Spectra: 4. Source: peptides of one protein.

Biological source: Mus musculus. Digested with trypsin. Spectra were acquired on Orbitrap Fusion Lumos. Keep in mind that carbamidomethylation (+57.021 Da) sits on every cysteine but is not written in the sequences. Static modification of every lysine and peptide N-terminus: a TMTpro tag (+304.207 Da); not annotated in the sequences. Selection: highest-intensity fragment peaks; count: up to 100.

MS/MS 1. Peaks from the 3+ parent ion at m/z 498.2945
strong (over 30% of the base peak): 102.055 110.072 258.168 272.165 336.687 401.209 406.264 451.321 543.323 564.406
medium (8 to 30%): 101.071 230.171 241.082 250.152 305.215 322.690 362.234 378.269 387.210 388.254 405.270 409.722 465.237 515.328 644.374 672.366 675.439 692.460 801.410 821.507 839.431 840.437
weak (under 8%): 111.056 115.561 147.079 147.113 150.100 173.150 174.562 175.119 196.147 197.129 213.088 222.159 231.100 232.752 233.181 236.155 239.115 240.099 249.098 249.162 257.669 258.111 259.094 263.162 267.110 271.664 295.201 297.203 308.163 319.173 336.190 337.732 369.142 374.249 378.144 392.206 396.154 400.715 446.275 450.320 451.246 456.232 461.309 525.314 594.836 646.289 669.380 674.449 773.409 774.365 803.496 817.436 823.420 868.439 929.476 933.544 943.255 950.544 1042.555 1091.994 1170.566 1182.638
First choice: THEEQLK (prob. 99%)
Ion assignments: y1 = 451.321, y2 = 564.406, y3 = 692.460, y4 = 821.507, y5 = 950.544, b1 = 406.264, b2 = 543.323, b2^2 = 272.165, b3 = 672.366, b3^2 = 336.687, b4 = 801.410, b4^2 = 401.209, b5 = 929.476, b5^2 = 465.237, b6 = 1042.555, y3-18 = 674.449, y3-17 = 675.439, y4-18 = 803.496, b2-18 = 525.314, b2-18^2 = 263.162, b4-18^2 = 392.206, b5-18^2 = 456.232, a1 = 378.269, a2 = 515.328, a3 = 644.374, a4 = 773.409, int EE-28 = 231.100, int HE-28 = 239.115, int EQ-18 = 240.099, int EE-18 = 241.082, int HE-18 = 249.098, int EQ = 258.111, int EE = 259.094, int HE = 267.110, int HEE-18 = 378.144, int HEE = 396.154, Imm-Q = 101.071, Imm-E = 102.055, Imm-H = 110.072, whole tag = 305.215

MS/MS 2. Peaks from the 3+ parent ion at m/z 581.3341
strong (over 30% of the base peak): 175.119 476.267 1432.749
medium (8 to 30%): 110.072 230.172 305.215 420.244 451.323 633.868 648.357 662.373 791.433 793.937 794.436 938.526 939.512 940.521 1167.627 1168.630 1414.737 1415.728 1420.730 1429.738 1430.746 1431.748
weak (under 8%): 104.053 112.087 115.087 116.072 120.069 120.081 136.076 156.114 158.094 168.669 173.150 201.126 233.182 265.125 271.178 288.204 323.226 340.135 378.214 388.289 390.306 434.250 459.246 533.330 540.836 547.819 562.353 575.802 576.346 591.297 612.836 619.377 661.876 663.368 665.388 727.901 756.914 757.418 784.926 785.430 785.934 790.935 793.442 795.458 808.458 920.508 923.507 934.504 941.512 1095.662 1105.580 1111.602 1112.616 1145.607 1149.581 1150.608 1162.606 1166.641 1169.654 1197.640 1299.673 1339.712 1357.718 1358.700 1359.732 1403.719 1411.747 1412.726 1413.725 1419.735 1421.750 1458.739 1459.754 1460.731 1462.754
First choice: DLDKADGMIR (prob. 99%)
Ion assignments: y1 = 175.119, y2 = 288.204, y4 = 476.267, y5 = 591.297, y7^2 = 547.819, y9^2 = 661.876, b1 = 420.244, b2 = 533.330, b3 = 648.357, b4^2 = 540.836, b5^2 = 576.346, b6^2 = 633.868, b7^2 = 662.373, b8^2 = 727.901, y1-17 = 158.094, y2-17 = 271.178, y4-17 = 459.246, int DKA = 619.377, Imm-M = 104.053, Imm-R-17 = 112.087, whole tag = 305.215

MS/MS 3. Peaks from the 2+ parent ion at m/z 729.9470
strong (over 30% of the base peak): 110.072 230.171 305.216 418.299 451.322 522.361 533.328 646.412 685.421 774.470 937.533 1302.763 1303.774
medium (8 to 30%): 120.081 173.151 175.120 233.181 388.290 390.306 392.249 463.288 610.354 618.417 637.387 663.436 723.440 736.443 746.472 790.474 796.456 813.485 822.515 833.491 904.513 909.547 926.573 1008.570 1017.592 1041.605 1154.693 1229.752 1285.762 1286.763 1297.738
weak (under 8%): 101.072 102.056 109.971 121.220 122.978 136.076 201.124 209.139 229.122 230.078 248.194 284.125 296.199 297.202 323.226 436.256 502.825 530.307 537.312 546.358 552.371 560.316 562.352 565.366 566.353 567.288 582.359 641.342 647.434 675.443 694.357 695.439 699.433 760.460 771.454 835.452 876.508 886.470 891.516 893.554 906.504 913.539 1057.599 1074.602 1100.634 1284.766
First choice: LDLQYAK (prob. 99%)
Ion assignments: y1 = 451.322, y2 = 522.361, y3 = 685.421, y4 = 813.485, y5 = 926.573, y6 = 1041.605, b1 = 418.299, b2 = 533.328, b3 = 646.412, b4 = 774.470, b5 = 937.533, b6 = 1008.570, y4-17 = 796.456, y5-17 = 909.547, a1 = 390.306, a3 = 618.417, a4 = 746.472, int DL-28 = 201.124, int DL = 229.122, Imm-Q = 101.072, Imm-Y = 136.076, whole tag = 305.216

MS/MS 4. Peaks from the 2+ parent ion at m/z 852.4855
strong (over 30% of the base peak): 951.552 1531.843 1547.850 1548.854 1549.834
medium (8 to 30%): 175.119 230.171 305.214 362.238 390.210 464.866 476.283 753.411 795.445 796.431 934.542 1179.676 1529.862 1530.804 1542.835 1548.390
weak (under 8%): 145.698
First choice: GYLDKETNR (prob. 99%)
Ion assignments: y1 = 175.119, y3 = 390.210, y5 = 951.552, y5^2 = 476.283, y7 = 1179.676, b1 = 362.238, b4 = 753.411, b8 = 1529.862, y5-17 = 934.542, whole tag = 305.214

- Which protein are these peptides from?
  Plectin (Plec, Q9QXS1).